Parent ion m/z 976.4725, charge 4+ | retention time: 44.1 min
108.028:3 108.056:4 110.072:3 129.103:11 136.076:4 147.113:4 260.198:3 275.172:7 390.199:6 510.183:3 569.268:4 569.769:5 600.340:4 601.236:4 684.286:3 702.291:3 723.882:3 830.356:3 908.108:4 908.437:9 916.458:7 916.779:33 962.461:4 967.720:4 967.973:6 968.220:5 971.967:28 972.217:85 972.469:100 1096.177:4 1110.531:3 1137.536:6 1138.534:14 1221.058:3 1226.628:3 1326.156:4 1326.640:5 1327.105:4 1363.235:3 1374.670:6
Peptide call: QPGEDYKTVHPPLEEMDFVEDYARDLVEPLN[+0.9840]GAK
Chance of being right: 90%
Not ruled out: none
Modified residues: deamidation on N31 | Elemental formula: C173H260N42O59S | Mass error: +6.5 ppm | Intensity explained: 81% | Backbone bonds with an ion: 9 of 33 | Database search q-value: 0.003 | Source protein: Methyl-coenzyme M reductase subunit gamma (mcrG, Q6LWZ6) | Location: 47-80 | Organism: Methanococcus maripaludis | Neutral mass: 3901.861 Da | Order not shown by the fragments: Q1-V9, P12-L13, E14-D21, Y22-E28, P29-L30, G32-A33
Labelled peaks: y1 +K = 147.113 | y3 +GA = 275.172 | y4 +N[+0.9840] = 390.199 | y6 +PL = 600.340 | y13++ = 723.882 | y21++ = 1221.058 | y23++ +PL = 1326.156 | y24++ +P = 1374.670 | y24+++ = 916.779 | y25+++ +H = 962.461 | y1-H2O = 129.103 | b5-NH3 = 510.183 | b10-H2O = 1137.536 | b10-NH3 = 1138.534 | b10-H2O++ = 569.268 | b10-NH3++ = 569.769 | precursor-H2O++++ = 971.967 | precursor-NH3++++ = 972.217 | imm H = 110.072 | imm Y = 136.076 | precursor-NH3++++ iso1 = 972.469

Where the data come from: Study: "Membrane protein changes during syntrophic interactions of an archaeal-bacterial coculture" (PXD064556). Organisms in this study: Nitratidesulfovibrio vulgaris str. Hildenborough and Methanococcus maripaludis S2. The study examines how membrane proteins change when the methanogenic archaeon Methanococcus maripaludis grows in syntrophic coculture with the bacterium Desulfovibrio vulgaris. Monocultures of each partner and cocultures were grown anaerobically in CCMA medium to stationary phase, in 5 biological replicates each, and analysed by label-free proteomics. Cleaved with trypsin. Spectra were recorded on Orbitrap Exploris 480 using HCD fragmentation.